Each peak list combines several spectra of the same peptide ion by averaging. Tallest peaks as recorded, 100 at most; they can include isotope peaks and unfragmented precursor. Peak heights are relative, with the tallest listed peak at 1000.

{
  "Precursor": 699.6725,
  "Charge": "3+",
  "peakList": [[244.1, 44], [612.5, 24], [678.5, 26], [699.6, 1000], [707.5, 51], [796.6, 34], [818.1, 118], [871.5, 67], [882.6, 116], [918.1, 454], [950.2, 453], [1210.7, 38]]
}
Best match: VVAEM[Oxidation]GGRAPEIDEDLHSR
Match confidence: 0.60
Interpreted peaks: 918.1 = b17++, 950.2 = y17++, 871.5 = y7, 244.1 = y2-H2O, 1210.7 = y10

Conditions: Derived from Zea mays. Fragmented by HCD. The fragment scans are low resolution (about ±0.5 m/z).